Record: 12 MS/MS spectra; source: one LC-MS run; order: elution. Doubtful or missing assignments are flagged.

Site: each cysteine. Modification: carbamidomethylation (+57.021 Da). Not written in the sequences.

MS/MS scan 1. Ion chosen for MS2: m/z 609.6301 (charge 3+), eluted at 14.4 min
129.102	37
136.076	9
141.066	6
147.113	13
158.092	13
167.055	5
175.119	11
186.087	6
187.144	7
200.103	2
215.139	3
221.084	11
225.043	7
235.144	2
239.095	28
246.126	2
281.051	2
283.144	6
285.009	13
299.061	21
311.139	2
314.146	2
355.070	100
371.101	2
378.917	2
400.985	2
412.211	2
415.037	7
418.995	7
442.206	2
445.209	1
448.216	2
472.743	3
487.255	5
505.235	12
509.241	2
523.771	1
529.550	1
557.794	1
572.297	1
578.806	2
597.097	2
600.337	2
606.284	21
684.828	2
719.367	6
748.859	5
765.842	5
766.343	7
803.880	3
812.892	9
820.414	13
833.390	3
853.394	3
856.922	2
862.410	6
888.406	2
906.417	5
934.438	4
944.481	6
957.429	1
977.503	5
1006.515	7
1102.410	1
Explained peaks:
  158.092 a2
  175.119 y1
  186.087 b2
  314.146 b3
  442.206 b4
  448.216 y4
  505.235 y5
  572.297 y11^2+
  606.284 y6
  684.828 y13-17^2+
  719.367 y7
  748.859 y14-17^2+
  812.892 y15-17^2+
  820.414 y8
  856.922 y16^2+
  1006.515 y10
Proposed peptides:
#1 NAQQQNHSVTLTGGTDR | 99%
Elemental formula: C72H119N27O29 | Calculated mass: 1825.8667 Da | Cleavages seen: 12 of 16

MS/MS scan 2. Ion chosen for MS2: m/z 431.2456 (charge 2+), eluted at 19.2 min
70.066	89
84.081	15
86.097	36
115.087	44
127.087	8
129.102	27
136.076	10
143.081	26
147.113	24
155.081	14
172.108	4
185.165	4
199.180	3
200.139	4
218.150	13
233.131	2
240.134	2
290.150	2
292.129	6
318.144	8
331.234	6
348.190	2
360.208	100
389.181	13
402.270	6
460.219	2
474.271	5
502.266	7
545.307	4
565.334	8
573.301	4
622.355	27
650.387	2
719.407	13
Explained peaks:
  70.066 Imm-P
  84.081 Imm-K-17
  86.097 Imm-L/I
  115.087 a2
  127.087 int. PG-28
  129.102 y1-18
  136.076 Imm-Y
  143.081 b2
  147.113 y1
  155.081 int. PG
  200.139 y2-18
  218.150 y2
  240.134 b3
  318.144 int. PGY
  348.190 int. YIA
  360.208 y7^2+
  389.181 int. APGY
  402.270 y4
  460.219 b5
  502.266 int. PGYIA
  545.307 a6
  565.334 y5
  573.301 b6
  622.355 y6
  719.407 y7
Proposed peptides:
#1 AAPGYIAAK | 99%
Elemental formula: C40H64N10O11 | Calculated mass: 860.4756 Da | Cleavages seen: 7 of 8

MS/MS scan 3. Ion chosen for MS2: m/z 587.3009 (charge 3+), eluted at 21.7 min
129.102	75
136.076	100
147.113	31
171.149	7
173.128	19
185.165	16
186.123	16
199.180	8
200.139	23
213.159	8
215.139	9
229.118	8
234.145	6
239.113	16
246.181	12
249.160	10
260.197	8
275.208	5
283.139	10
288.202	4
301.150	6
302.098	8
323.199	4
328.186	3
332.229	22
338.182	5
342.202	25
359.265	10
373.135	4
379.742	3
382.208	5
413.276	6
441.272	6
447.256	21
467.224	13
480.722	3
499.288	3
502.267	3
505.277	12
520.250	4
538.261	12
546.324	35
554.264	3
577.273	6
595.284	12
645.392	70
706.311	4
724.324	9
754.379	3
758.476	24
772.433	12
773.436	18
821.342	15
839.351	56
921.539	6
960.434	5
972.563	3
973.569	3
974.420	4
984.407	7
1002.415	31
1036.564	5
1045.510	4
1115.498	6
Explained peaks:
  129.102 y1-18
  136.076 Imm-Y
  147.113 y1
  185.165 int. IV-28
  186.123 int. GK
  213.159 int. IV
  229.118 int. VE
  239.113 b2
  275.208 y2
  301.150 int. DGK
  302.098 int. GED
  323.199 y6^2+
  332.229 y3
  338.182 b3
  373.135 int. AGED
  379.742 y7^2+
  447.256 y4
  467.224 b4
  520.250 b5-18
  538.261 b5
  546.324 y5
  577.273 b6-18
  595.284 b6
  645.392 y6
  706.311 b7-18
  724.324 b7
  758.476 y7
  821.342 b8-18
  839.351 b8
  921.539 y8
  974.420 a9
  984.407 b9-18
  1002.415 b9
  1036.564 y9
  1115.498 b10
Proposed peptides:
#1 HTVEAGEDYIVVDGKK | 99%
Elemental formula: C77H122N20O27 | Calculated mass: 1758.8788 Da | Cleavages seen: 14 of 15

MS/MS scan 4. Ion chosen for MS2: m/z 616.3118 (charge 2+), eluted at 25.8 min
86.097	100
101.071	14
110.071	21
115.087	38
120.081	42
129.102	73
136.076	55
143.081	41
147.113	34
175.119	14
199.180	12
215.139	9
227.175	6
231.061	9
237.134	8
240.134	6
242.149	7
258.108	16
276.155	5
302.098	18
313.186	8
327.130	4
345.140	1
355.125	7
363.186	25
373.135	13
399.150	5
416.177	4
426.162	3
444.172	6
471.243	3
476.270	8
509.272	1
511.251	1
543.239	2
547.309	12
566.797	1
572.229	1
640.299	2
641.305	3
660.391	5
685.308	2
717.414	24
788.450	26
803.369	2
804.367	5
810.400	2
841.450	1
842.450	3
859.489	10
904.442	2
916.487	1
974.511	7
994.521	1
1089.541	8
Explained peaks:
  86.097 Imm-L/I
  129.102 y1-18
  147.113 y1
  258.108 b3
  276.155 y2
  345.140 a4
  355.125 b4-18
  373.135 b4
  416.177 a5
  426.162 b5-18
  444.172 b5
  543.239 b6
  788.450 y7
  859.489 y8
  974.511 y9
Proposed peptides:
#1 DAADAVVSNIEK | 85%
Elemental formula: C51H86N14O21 | Calculated mass: 1230.6092 Da | Cleavages seen: 6 of 11

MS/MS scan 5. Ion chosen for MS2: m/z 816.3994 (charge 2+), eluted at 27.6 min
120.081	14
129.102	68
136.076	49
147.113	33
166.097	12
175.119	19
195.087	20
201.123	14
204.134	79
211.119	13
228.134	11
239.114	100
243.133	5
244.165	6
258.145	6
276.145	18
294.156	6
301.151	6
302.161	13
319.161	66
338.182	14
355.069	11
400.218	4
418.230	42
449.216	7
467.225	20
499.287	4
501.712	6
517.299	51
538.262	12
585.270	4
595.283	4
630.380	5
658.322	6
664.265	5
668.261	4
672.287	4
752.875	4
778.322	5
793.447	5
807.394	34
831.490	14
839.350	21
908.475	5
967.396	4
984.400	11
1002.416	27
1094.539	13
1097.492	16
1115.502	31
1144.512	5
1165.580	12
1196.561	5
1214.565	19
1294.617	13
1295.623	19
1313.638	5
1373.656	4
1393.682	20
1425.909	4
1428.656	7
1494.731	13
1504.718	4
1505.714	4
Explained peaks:
  129.102 y1-18
  136.076 Imm-Y
  147.113 y1
  201.123 int. TV
  204.134 y2
  211.119 a2
  239.114 b2
  301.151 y3-18
  319.161 y3
  338.182 b3
  400.218 y4-18
  418.230 y4
  449.216 b4-18
  467.225 b4
  499.287 y5-18
  501.712 b9^2+
  517.299 y5
  538.262 b5
  595.283 b6
  630.380 y6
  793.447 y7
  807.394 precursor-18^2+
  839.350 b8
  908.475 y8
  984.400 b9-18
  1002.416 b9
  1094.539 y10
  1097.492 b10-18
  1115.502 b10
  1165.580 y11
  1196.561 b11-18
  1214.565 b11
  1294.617 y12
  1295.623 b12-18
  1313.638 b12
  1393.682 y13
  1428.656 b13
  1494.731 y14
Proposed peptides:
#1 HTVEAGEDYIVVDGK | 99%
Elemental formula: C71H110N18O26 | Calculated mass: 1630.7839 Da | Cleavages seen: 14 of 14

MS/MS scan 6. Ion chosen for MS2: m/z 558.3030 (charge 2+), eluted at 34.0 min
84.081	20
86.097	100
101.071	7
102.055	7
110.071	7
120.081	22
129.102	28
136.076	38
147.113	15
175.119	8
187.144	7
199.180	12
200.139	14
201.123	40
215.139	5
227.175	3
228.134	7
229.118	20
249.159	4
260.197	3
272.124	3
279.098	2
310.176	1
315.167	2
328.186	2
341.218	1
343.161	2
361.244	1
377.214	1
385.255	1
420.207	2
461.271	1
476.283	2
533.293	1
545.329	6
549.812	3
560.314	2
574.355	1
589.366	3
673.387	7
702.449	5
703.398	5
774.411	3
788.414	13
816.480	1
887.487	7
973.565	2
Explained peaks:
  84.081 Imm-K-17
  86.097 Imm-L/I
  129.102 y1-18
  147.113 y1
  187.144 int. TL-28
  201.123 a2
  215.139 int. TL
  229.118 b2
  260.197 y2
  272.124 int. VDG
  310.176 b3-18
  328.186 b3
  343.161 int. VDGA
  361.244 y3
  545.329 y5
  673.387 y7
  788.414 y8
  887.487 y9
Proposed peptides:
#1 DLVDGAPSTLK | 99%
Elemental formula: C48H82N12O18 | Calculated mass: 1114.5870 Da | Cleavages seen: 7 of 10

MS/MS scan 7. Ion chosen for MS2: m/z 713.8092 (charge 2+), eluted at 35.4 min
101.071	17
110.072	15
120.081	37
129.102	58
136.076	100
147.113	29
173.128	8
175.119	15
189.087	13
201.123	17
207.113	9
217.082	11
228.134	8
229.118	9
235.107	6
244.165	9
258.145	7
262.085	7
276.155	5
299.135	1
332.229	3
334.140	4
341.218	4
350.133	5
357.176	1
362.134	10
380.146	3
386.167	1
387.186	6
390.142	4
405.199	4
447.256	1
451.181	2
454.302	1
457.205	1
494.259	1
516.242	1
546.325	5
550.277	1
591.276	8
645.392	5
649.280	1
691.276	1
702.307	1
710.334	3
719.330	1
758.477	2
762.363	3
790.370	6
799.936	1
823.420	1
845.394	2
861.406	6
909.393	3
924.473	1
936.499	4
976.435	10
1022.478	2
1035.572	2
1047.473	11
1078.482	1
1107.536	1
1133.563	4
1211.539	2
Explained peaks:
  101.071 Imm-Q
  129.102 y1-18
  136.076 Imm-Y
  147.113 y1
  189.087 a2
  207.113 int. YA-28
  217.082 b2
  235.107 int. YA
  258.145 y2-18
  276.155 y2
  350.133 int. YAD
  362.134 b3-18
  380.146 b3
  386.167 int. DAAQ
  387.186 y3-18
  405.199 y3
  451.181 b4
  591.276 y4
  702.307 y5-17
  719.330 y5
  790.370 y6
  861.406 y7
  976.435 y8
  1047.473 y9
Proposed peptides:
#1 DTYADAAQWEEK | 99%
Elemental formula: C62H87N15O24 | Calculated mass: 1425.6048 Da | Cleavages seen: 10 of 11

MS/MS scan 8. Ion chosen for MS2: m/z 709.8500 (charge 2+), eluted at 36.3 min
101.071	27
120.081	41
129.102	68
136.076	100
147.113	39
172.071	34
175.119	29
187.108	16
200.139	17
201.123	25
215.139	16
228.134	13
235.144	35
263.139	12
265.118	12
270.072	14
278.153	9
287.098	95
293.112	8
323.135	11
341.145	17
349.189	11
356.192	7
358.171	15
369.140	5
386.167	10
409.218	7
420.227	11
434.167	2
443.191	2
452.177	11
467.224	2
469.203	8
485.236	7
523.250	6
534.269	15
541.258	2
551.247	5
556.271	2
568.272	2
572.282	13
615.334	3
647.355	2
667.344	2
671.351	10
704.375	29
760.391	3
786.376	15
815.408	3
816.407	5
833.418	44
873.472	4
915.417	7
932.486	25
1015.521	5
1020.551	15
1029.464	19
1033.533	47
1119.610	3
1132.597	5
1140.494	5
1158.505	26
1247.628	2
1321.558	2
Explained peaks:
  129.102 y1-18
  147.113 y1
  172.071 b2
  270.072 b3-17
  278.153 y2
  287.098 b3
  349.189 y3
  356.192 int. GINA
  358.171 a4
  369.140 b4-17
  386.167 b4
  420.227 y4
  469.203 b5-18
  534.269 y5
  568.272 b6-18
  647.355 y6
  704.375 y7
  815.408 y8-18
  833.418 y8
  932.486 y9
  1015.521 y10-18
  1033.533 y10
  1132.597 y11
  1247.628 y12
Proposed peptides:
#1 GNDVTVEGINAAMK | 99%
Elemental formula: C58H99N17O22S | Calculated mass: 1417.6871 Da | Cleavages seen: 12 of 13

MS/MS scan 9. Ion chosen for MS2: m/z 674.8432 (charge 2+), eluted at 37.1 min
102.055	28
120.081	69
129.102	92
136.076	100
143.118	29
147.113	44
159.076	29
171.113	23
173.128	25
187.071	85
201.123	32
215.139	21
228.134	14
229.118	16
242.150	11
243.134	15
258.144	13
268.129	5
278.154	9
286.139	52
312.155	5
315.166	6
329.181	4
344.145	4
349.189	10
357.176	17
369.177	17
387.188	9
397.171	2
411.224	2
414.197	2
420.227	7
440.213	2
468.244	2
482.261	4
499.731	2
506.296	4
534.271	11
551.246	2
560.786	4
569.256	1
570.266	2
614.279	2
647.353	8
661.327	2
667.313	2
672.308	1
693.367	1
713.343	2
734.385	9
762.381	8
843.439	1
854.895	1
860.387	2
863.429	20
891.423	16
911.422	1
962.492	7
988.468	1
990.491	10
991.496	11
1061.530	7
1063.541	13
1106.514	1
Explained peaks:
  102.055 Imm-E
  129.102 y1-18
  147.113 y1
  159.076 a2
  187.071 b2
  258.144 a3
  268.129 b3-18
  278.154 y2
  286.139 b3
  315.166 int. SIN
  349.189 y3
  369.177 b4-18
  387.188 b4
  420.227 y4
  468.244 b5-18
  534.271 y5
  647.353 y6
  734.385 y7
  863.429 y8
  962.492 y9
  1063.541 y10
Proposed peptides:
#1 GEVTVESINAAMK | 99%
Elemental formula: C56H97N15O21S | Calculated mass: 1347.6704 Da | Cleavages seen: 11 of 12

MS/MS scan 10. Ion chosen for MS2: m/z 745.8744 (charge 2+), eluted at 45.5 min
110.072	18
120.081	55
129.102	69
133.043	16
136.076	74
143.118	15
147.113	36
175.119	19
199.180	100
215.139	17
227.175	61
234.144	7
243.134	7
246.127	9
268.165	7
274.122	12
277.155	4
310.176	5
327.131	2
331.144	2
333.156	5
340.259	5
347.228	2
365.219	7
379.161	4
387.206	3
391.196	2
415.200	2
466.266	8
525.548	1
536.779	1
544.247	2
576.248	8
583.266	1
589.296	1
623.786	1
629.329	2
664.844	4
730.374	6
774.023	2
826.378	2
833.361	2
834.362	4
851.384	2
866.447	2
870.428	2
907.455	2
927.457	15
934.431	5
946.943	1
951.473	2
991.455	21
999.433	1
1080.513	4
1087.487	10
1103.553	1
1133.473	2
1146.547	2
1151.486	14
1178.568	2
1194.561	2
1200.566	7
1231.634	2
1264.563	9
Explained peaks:
  120.081 Imm-F
  129.102 y1-18
  133.043 Imm-C(cam)
  136.076 Imm-Y
  147.113 y1
  199.180 a2
  227.175 b2
  246.127 int. LC-28
  274.122 int. LC
  331.144 int. LCG
  340.259 b3
  365.219 y3
  387.206 int. ILC
  466.266 y4
  544.247 y10-64^2+
  576.248 y10^2+
  623.786 y11-18^2+
  629.329 y5
  730.374 y6
  927.457 y9-64
  934.431 y8
  991.455 y9
  1087.487 y10-64
  1133.473 y10-18
  1151.486 y10
  1200.566 y11-64
  1264.563 y11
Proposed peptides:
#1 LILCGGM(ox)TYTFAK | 99%
Elemental formula: C67H107N15O19S2 | Calculated mass: 1489.7309 Da | Cleavages seen: 9 of 12

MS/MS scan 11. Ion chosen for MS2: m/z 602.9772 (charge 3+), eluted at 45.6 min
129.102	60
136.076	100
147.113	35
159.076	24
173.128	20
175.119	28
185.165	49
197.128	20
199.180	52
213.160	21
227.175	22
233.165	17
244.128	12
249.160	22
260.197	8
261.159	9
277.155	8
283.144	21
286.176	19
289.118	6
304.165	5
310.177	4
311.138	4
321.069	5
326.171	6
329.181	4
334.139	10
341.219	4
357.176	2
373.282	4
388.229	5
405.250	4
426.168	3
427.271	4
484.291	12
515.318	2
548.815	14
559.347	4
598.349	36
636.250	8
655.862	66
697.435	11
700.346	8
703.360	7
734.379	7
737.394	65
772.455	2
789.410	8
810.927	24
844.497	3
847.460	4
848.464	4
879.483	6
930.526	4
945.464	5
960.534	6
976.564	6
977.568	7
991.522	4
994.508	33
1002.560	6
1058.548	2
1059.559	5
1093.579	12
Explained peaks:
  136.076 Imm-Y
  159.076 a2
  175.119 y1
  334.139 b3
  388.229 y4
  426.168 int. FYD
  427.271 y8^2+
  484.291 y5-17
  548.815 y10^2+
  598.349 y11^2+
  655.862 y12^2+
  697.435 y7
  737.394 y13^2+
  810.927 y14^2+
Proposed peptides:
#1 DAFYDVQDRPVIVGGR | 99%
Elemental formula: C80H123N23O25 | Calculated mass: 1805.9060 Da | Cleavages seen: 9 of 15

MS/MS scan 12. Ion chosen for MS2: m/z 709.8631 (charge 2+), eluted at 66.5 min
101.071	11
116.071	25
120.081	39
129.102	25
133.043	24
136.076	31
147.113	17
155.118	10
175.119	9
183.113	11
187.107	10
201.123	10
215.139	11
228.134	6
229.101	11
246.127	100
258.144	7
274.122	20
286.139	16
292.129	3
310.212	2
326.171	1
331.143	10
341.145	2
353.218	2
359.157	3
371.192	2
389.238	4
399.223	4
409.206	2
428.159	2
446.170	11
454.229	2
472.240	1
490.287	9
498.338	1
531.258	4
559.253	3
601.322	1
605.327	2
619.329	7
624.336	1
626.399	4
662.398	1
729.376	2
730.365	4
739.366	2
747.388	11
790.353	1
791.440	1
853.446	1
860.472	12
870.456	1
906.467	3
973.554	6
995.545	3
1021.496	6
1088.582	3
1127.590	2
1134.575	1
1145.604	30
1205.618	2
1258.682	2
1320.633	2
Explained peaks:
  133.043 a1
  175.119 y1
  246.127 a2
  274.122 b2
  286.139 int. IGD
  331.143 b3
  399.223 int. IGDL
  428.159 b4-18
  446.170 b4
  559.253 b5
  619.329 y5
  729.376 y7-18
  730.365 y7-17
  747.388 y7
  860.472 y8
  973.554 y9
  1088.582 y10
  1127.590 y11-18
  1145.604 y11
  1258.682 y12
Proposed peptides:
#1 CIGDLIAGDSKNR | 75%

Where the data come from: Digestion was done with trypsin. The data come from Q Exactive HF.